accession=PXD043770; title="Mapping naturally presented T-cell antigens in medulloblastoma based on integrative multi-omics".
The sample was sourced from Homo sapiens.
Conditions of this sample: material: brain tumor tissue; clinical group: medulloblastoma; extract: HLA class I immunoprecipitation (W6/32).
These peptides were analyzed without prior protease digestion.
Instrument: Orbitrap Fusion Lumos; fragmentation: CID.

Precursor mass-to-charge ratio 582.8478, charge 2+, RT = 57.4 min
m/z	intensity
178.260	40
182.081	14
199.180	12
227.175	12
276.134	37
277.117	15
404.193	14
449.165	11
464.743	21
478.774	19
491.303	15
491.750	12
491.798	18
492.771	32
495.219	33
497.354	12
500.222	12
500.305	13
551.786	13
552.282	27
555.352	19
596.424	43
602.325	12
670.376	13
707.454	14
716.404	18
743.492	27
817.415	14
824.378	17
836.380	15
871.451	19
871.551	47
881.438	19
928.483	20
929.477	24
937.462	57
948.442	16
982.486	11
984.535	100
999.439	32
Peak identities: b4 497.354 | b5 +V 596.424 | b6 +F 743.492 | b7 +Q 871.551 | b8 2+ +Q 500.305 | y2-H2O 276.134 | y2-NH3 277.117 | y3-H2O 404.193 | b8-H2O 2+ 491.303 | b8-NH3 2+ 491.798
Call: RVKLVFQQF (confidence 99%)
Modified residues: none; Molecular formula: C56H89N15O12; Matched intensity: 26%; Backbone bonds with an ion: 5 of 8; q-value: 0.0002; Organism: Homo sapiens; Observed mass: 1163.681 Da; Order not fixed by the main ion series: R1-L4
Probably co-isolated: KALELDSNLY (2+), giving y1 182.081 | b5 555.352 | b6 670.376 | b8 871.451 | b9 984.535